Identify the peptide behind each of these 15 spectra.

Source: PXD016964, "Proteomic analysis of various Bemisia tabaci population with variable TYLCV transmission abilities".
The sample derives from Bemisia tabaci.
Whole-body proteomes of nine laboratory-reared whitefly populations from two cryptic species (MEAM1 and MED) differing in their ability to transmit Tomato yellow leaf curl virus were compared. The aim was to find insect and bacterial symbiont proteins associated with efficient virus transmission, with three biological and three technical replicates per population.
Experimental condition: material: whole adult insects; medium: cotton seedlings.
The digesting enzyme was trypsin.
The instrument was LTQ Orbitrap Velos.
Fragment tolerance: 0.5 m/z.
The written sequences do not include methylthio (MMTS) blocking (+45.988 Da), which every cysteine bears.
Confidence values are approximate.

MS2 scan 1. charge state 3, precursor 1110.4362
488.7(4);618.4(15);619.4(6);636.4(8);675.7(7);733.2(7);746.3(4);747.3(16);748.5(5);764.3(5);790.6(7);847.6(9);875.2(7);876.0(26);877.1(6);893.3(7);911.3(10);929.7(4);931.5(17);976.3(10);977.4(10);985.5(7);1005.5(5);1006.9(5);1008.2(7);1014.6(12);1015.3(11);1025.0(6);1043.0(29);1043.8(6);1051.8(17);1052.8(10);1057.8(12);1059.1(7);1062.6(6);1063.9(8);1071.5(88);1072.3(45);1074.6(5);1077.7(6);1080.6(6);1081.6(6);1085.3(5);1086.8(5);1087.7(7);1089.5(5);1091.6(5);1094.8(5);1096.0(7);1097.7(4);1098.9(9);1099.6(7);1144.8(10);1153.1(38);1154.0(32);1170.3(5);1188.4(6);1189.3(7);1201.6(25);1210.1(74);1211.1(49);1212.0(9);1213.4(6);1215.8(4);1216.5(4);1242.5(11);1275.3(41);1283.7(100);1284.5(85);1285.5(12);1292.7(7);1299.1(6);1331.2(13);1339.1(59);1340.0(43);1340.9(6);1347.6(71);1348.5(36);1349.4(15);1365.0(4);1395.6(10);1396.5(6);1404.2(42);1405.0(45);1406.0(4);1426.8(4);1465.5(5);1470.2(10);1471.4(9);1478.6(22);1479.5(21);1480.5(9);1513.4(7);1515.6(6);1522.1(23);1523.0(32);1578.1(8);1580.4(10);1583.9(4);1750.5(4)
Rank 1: ASQSCIQFNYGGCQGNDNNFLTQSACHQR, 99%
Mods: only the fixed ones; Error: -5.0 ppm; Measured neutral mass: 3328.287 Da
Annotation:
636.4: b6
746.3: b7-18
747.3: y6
748.5: y6 isotope
764.3: b7
847.6: y14^2+
876.0: y15^2+ or b16^2+
911.3: b8
976.3: y8
1014.6: y17^2+
1043.0: y18^2+
1057.8: y27^3+
1071.5: y19^2+
1089.5: y9
1153.1: y20^2+
1188.4: b10
1210.1: y21^2+
1283.7: y22^2+
1347.6: y23^2+
1404.2: y24^2+
1478.6: y25^2+
1522.1: y26^2+
1578.1: b28^2+

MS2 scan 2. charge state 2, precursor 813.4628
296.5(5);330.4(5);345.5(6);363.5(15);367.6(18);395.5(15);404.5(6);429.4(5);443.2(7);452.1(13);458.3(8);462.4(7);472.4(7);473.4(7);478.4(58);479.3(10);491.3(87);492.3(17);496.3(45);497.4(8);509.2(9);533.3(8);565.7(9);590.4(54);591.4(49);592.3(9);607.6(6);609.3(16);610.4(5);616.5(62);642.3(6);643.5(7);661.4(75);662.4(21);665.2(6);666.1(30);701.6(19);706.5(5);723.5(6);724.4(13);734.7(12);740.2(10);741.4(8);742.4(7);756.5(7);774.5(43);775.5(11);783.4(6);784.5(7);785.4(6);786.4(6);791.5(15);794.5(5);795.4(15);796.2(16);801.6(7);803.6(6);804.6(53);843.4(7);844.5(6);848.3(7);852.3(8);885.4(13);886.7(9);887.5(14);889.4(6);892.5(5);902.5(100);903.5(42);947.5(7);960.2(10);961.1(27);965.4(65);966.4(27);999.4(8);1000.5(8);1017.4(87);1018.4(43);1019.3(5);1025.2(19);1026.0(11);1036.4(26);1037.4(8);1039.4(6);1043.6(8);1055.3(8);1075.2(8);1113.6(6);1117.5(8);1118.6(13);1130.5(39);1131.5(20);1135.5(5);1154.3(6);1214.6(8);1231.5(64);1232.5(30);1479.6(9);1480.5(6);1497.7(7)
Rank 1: [Gln->pyro-Glu]-QLAVTLDQLAVSTRK, 99%
Mods: cyclisation to pyroglutamate on the N-terminus; Error: -2.3 ppm; Measured neutral mass: 1624.911 Da
Annotation:
491.3: y4
492.3: y4 isotope
496.3: b5
497.4: b5 isotope
509.2: y9^2+
565.7: y10^2+
590.4: y5
609.3: b6
610.4: b6 isotope
616.5: y11^2+
661.4: y6
662.4: y6 isotope
666.1: y12^2+
701.6: y13^2+
724.4: b7
756.5: y7-18
774.5: y7
775.5: y7 isotope
804.6: p-18^2+
852.3: b8
885.4: y8-17
902.5: y8
903.5: y8 isotope
947.5: b9-18
965.4: b9
966.4: b9 isotope
999.4: y9-18
1000.5: y9-17
1017.4: y9
1018.4: y9 isotope
1036.4: b10
1037.4: b10 isotope
1113.6: y10-17
1117.5: b11-18
1118.6: b11-17
1130.5: y10
1131.5: y10 isotope
1135.5: b11
1214.6: y11-17
1231.5: y11
1232.5: y11 isotope
1479.6: b14
1480.5: b14 isotope

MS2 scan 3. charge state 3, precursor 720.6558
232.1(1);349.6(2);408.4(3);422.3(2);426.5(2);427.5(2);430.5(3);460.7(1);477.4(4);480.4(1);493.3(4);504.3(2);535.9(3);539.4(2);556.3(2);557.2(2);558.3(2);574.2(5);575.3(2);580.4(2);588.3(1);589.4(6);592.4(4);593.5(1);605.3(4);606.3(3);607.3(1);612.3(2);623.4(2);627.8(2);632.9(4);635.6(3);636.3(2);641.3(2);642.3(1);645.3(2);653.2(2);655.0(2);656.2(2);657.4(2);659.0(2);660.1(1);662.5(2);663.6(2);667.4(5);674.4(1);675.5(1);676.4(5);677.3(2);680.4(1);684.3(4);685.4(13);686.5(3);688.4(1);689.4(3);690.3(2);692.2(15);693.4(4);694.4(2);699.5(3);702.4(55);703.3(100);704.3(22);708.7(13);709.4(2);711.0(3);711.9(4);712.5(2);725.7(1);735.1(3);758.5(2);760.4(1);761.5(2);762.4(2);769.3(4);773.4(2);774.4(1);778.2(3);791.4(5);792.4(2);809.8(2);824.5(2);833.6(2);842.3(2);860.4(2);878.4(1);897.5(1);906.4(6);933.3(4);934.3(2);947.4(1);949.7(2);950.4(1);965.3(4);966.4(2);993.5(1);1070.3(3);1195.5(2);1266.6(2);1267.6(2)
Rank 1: RDSQASQSSTM[Oxidation]SSVSQQSSR, 99%
Mods: oxidation on M11; Error: -2.5 ppm; Measured neutral mass: 2158.946 Da
Annotation:
477.4: y4
605.3: y5
685.4: b13^2+ or y13-18^2+
692.2: y6
693.4: y6 isotope
735.1: b14^2+
778.2: b15^2+
791.4: y7
792.4: y7 isotope
906.4: b17^2+
965.3: y9
966.4: y9 isotope

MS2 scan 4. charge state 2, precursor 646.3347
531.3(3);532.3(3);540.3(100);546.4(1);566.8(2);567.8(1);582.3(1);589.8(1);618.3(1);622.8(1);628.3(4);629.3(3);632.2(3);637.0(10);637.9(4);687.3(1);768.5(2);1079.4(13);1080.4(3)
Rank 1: IVPSNYAIDGSR, 90%
Mods: none; Error: -1.5 ppm; Measured neutral mass: 1290.655 Da
Annotation:
531.3: y10-18^2+
540.3: y10^2+
637.0: p-18^2+
1079.4: y10
1080.4: y10 isotope

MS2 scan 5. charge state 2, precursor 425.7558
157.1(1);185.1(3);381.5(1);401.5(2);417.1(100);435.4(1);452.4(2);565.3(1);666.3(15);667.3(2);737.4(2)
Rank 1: IATLASFK, 99%
Mods: none; Error: +1.2 ppm; Measured neutral mass: 849.497 Da
Annotation:
157.1: a2
185.1: b2
417.1: p-18^2+
666.3: y6
667.3: y6 isotope

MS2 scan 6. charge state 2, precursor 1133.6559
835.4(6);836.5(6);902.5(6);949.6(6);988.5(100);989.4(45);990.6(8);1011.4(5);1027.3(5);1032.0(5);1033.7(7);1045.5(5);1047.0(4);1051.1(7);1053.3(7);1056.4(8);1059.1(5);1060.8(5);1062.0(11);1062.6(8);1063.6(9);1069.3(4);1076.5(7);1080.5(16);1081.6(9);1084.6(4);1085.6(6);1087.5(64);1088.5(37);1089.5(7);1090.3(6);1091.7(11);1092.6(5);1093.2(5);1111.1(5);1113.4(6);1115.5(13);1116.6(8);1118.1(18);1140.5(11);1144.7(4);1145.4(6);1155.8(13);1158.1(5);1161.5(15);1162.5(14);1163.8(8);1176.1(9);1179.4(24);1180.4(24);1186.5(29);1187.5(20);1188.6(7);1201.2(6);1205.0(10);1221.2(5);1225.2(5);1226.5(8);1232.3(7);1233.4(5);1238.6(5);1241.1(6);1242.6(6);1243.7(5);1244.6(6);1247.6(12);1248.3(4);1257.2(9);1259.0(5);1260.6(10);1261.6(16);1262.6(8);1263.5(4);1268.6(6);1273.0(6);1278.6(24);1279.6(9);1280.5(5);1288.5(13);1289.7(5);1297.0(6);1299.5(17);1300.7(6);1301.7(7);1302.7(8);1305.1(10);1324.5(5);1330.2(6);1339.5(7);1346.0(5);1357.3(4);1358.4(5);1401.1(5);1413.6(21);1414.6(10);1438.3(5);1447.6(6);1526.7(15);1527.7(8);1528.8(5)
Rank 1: TTPIDLVINLVVPFDIIIDR, 90%
Mods: none; Error: -0.5 ppm; Measured neutral mass: 2265.297 Da
Annotation:
835.4: b8-18
988.5: y8
989.4: y8 isotope
1080.5: b10
1081.6: b10 isotope
1087.5: y9
1088.5: y9 isotope
1161.5: b11-18
1179.4: b11
1186.5: y10
1187.5: y10 isotope
1260.6: b12-18
1261.6: b12-17
1262.6: b12-17 isotope
1278.6: b12
1279.6: b12 isotope
1299.5: y11
1413.6: y12
1414.6: y12 isotope
1526.7: y13
1527.7: y13 isotope

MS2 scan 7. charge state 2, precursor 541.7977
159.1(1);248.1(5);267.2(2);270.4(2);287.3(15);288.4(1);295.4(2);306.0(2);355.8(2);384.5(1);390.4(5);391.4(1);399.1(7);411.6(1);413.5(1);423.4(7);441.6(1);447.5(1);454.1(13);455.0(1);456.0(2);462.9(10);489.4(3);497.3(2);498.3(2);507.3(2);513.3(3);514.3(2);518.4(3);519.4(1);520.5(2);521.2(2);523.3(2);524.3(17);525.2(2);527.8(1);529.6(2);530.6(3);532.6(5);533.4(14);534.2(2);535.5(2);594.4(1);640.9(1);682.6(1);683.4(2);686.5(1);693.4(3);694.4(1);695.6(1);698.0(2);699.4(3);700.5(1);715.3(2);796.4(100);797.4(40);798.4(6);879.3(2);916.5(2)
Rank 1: TGQPPLVADGK, 99%
Mods: none; Error: +3.8 ppm; Measured neutral mass: 1081.581 Da
Annotation:
287.3: b3
454.1: y9-18^2+
462.9: y9^2+
489.4: y5
693.4: b7
694.4: b7 isotope
699.4: y7
700.5: y7 isotope
796.4: y8
797.4: y8 isotope
879.3: b9

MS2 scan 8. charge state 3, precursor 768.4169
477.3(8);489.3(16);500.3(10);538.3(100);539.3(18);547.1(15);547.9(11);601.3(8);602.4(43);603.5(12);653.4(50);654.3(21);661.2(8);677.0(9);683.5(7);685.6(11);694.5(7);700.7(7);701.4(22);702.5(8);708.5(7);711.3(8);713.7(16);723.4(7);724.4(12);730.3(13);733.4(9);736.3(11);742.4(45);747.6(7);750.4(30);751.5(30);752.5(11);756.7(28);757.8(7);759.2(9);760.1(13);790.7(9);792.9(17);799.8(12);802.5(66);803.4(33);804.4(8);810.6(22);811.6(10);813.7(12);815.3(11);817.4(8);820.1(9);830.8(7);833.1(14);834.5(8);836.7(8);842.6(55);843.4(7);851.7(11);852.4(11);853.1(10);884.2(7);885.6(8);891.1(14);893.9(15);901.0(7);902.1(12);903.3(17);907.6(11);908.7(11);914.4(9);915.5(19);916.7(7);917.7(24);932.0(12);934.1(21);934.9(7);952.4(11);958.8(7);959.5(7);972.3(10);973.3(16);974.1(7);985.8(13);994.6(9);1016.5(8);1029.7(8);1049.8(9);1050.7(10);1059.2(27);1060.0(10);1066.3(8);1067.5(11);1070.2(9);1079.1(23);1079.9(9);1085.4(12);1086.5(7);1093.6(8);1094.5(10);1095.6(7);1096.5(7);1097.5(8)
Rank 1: SVEALTEELLDSTLTVINEVK, 90%
Mods: none; Error: +5.8 ppm; Measured neutral mass: 2302.229 Da
Annotation:
489.3: y4
500.3: b5
601.3: b6
602.4: y5
603.5: y5 isotope
683.5: y6-18
701.4: y6
702.5: y6 isotope
730.3: b7
742.4: b14-18^2+
751.5: b14^2+
802.5: y7
803.4: y7 isotope
842.6: b16-18^2+
915.5: y8
916.7: y8 isotope
994.6: y18^2+
1029.7: b19^2+
1059.2: y19^2+
1079.1: b20^2+

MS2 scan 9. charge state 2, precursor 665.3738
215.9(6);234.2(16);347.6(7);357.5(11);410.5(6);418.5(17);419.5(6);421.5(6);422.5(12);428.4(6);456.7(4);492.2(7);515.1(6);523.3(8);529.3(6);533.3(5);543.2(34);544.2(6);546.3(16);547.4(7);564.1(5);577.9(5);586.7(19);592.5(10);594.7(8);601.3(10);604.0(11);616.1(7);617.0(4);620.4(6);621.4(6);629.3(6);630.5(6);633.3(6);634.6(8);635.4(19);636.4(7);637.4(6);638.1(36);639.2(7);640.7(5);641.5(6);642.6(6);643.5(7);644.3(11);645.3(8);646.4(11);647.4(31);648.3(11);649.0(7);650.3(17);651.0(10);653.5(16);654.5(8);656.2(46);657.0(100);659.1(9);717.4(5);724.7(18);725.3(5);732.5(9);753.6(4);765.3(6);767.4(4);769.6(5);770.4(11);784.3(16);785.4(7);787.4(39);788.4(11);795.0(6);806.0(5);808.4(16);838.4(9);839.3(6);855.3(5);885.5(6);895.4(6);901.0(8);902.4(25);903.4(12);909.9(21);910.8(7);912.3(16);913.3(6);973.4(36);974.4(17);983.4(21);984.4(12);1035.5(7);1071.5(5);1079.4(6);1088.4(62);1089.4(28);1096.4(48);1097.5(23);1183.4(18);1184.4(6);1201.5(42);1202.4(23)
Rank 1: KLDADQIQAISK, 99%
Mods: none; Error: +2.3 ppm; Measured neutral mass: 1328.733 Da
Annotation:
215.9: y2-18
234.2: y2
515.1: a5
543.2: b5
544.2: b5 isotope
546.3: y5
547.4: y5 isotope
601.3: y11^2+
656.2: p-18^2+
659.1: y6
767.4: b7-17
784.3: b7
785.4: b7 isotope
787.4: y7
788.4: y7 isotope
895.4: b8-17
902.4: y8
903.4: y8 isotope
912.3: b8
913.3: b8 isotope
973.4: y9
974.4: y9 isotope
983.4: b9
984.4: b9 isotope
1071.5: y10-17
1079.4: b10-17
1088.4: y10
1089.4: y10 isotope
1096.4: b10
1097.5: b10 isotope
1183.4: b11
1201.5: y11
1202.4: y11 isotope

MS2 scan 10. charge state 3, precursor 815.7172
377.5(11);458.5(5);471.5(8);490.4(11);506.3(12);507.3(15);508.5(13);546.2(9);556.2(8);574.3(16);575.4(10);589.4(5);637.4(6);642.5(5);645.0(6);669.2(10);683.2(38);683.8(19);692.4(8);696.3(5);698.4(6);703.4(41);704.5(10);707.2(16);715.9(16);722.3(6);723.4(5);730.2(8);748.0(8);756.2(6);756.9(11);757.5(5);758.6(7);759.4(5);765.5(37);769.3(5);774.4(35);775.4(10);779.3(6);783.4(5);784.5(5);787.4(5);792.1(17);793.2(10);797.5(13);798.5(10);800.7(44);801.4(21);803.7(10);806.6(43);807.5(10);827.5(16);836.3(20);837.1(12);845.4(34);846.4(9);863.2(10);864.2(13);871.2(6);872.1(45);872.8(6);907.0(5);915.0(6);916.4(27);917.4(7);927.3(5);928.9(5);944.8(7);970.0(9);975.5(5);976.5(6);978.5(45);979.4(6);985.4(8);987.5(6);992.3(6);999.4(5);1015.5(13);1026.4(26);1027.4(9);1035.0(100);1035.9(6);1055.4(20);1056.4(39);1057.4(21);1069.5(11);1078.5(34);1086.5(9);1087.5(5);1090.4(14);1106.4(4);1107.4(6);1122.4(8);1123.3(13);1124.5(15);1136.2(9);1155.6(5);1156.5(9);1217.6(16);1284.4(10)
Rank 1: HITNQGACQSSWAVAAANVISDR, 99%
Mods: only the fixed ones; Error: -1.1 ppm; Measured neutral mass: 2444.130 Da
Annotation:
490.4: y4
589.4: y5
703.4: y6
704.5: y6 isotope
715.9: b13^2+
722.3: b7
765.5: b14^2+
774.4: y7
775.4: y7 isotope
800.7: b15^2+
827.5: b16-18^2+ or y8-18
836.3: b16^2+
845.4: y8
846.4: y8 isotope
871.2: b8
872.1: b17^2+
916.4: y9
917.4: y9 isotope
928.9: b18^2+
978.5: b19^2+
999.4: b9
1015.5: y10
1035.0: b20^2+
1078.5: b21^2+
1086.5: b10 or y11
1136.2: b22^2+

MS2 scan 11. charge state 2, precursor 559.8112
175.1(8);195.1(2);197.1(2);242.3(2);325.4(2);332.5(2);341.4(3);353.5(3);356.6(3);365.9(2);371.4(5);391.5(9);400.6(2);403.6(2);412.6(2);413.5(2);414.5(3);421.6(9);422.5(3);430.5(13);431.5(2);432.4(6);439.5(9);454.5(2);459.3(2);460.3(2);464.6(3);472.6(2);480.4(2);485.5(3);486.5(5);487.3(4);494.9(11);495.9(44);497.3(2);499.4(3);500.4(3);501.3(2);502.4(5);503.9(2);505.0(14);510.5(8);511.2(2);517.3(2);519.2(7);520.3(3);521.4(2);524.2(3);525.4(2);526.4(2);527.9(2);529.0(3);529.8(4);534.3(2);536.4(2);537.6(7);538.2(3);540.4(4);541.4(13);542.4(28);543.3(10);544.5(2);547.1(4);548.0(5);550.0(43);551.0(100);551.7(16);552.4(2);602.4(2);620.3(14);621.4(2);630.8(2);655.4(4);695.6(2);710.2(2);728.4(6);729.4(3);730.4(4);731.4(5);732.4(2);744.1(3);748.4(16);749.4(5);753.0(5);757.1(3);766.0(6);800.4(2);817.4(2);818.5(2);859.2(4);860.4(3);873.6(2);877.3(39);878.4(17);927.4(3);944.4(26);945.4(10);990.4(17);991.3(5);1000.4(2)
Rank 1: KIEQTKTDR, 99%
Mods: none; Error: -1.2 ppm; Measured neutral mass: 1117.608 Da
Annotation:
175.1: y1
439.5: y7^2+
495.9: y8^2+
499.4: b4
519.2: y4
520.3: y4 isotope
551.0: p-18^2+
551.7: p-17^2+
620.3: y5
621.4: y5 isotope
728.4: b6
729.4: b6 isotope
730.4: y6-18
731.4: y6-17
732.4: y6-17 isotope
748.4: y6
749.4: y6 isotope
877.3: y7
878.4: y7 isotope
927.4: b8-17
944.4: b8
945.4: b8 isotope
990.4: y8
991.3: y8 isotope

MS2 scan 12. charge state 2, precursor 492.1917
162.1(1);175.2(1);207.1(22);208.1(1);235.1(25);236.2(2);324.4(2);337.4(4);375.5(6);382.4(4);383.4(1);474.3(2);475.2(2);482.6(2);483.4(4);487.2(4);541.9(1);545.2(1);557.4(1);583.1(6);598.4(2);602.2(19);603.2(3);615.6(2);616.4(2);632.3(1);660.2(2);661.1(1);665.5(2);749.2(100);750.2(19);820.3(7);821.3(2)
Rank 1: YAFDYCR, 99%
Mods: only the fixed ones; Error: +1.2 ppm; Measured neutral mass: 982.369 Da
Annotation:
175.2: y1
207.1: a2
235.1: b2
483.4: p-18^2+
487.2: y3
602.2: y4
603.2: y4 isotope
749.2: y5
750.2: y5 isotope
820.3: y6
821.3: y6 isotope

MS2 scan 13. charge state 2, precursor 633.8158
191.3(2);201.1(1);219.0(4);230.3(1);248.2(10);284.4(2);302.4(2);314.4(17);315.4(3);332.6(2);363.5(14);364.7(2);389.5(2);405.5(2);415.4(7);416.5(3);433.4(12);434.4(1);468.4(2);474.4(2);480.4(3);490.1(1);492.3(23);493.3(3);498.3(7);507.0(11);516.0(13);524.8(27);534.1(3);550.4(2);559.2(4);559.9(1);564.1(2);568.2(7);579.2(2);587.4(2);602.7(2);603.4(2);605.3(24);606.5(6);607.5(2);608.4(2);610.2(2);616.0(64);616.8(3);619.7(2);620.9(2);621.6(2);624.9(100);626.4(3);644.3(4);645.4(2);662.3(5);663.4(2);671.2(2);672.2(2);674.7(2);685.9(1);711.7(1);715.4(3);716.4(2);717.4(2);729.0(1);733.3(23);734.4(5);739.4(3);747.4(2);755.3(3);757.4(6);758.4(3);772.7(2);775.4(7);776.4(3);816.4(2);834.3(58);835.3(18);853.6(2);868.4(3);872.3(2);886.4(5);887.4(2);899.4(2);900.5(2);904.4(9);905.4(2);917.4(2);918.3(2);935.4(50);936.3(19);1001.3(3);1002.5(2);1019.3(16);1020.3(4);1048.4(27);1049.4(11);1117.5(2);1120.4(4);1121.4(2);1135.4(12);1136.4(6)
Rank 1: MSLTTQLEDTK, 99%
Mods: none; Error: -0.2 ppm; Measured neutral mass: 1265.617 Da
Annotation:
219.0: b2
248.2: y2
433.4: b4
434.4: b4 isotope
492.3: y4
493.3: y4 isotope
516.0: b5-18 or y9-18^2+
524.8: y9^2+
534.1: b5
587.4: y5-18
605.3: y5
606.5: y5 isotope
624.9: p-18^2+
644.3: b6-18
662.3: b6
663.4: b6 isotope
715.4: y6-18
733.3: y6
734.4: y6 isotope
747.4: a7
757.4: b7-18
775.4: b7
776.4: b7 isotope
816.4: y7-18
834.3: y7
835.3: y7 isotope
886.4: b8-18
904.4: b8
905.4: b8 isotope
917.4: y8-18
935.4: y8
936.3: y8 isotope
1001.3: b9-18
1019.3: b9
1020.3: b9 isotope
1048.4: y9
1049.4: y9 isotope
1117.5: y10-18
1120.4: b10
1121.4: b10 isotope
1135.4: y10
1136.4: y10 isotope

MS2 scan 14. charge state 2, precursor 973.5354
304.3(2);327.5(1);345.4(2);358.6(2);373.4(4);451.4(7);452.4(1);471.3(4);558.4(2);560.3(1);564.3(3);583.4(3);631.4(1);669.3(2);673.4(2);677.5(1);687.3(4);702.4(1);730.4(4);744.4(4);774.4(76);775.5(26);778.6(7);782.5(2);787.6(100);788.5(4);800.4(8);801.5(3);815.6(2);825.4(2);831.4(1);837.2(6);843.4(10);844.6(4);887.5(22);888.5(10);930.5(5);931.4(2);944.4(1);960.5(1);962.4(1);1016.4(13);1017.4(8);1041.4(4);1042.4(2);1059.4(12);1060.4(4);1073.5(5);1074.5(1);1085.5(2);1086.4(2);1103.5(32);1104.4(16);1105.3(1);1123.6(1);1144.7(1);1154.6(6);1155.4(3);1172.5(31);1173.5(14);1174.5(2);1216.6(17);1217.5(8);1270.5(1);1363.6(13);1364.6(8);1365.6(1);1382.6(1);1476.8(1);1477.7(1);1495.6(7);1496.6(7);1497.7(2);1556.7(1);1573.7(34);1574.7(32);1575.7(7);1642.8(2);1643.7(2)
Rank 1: SDAVPIFLSEIPLLFER, 99%
Mods: none; Error: +0.1 ppm; Measured neutral mass: 1945.056 Da
Annotation:
564.3: y4
583.4: b6
774.4: y6
775.5: y6 isotope
787.6: y13^2+
825.4: b8-18
843.4: b8
844.6: b8 isotope
887.5: y7
888.5: y7 isotope
930.5: b9
931.4: b9 isotope
1016.4: y8
1017.4: y8 isotope
1041.4: b10-18
1042.4: b10-18 isotope
1059.4: b10
1060.4: b10 isotope
1085.5: y9-18
1103.5: y9
1104.4: y9 isotope
1154.6: b11-18
1155.4: b11-18 isotope
1172.5: b11
1173.5: b11 isotope
1216.6: y10
1217.5: y10 isotope
1363.6: y11
1382.6: b13
1495.6: b14
1496.6: b14 isotope
1573.7: y13
1574.7: y13 isotope
1642.8: b15

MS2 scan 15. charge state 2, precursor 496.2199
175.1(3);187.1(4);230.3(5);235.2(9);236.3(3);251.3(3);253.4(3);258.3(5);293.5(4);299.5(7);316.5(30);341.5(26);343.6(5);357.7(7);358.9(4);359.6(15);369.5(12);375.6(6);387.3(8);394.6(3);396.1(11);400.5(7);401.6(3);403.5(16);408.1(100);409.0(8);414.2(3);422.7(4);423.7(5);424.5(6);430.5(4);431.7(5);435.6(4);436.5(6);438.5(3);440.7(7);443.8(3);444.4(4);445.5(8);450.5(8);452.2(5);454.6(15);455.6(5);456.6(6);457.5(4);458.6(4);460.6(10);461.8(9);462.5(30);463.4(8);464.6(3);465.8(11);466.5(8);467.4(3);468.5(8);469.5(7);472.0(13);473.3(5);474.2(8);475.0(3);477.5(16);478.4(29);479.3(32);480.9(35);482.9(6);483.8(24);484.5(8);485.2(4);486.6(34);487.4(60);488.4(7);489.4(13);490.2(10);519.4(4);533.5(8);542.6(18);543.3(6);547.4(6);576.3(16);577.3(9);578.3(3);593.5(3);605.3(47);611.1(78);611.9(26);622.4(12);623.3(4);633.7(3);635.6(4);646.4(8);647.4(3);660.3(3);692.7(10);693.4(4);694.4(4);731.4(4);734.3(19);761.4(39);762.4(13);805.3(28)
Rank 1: ADAEDDSLR, 99%
Mods: none; Error: -0.2 ppm; Measured neutral mass: 990.425 Da
Annotation:
175.1: y1
187.1: b2
387.3: b4
403.5: y7^2+
487.4: p-18^2+
605.3: y5
734.3: y6
805.3: y7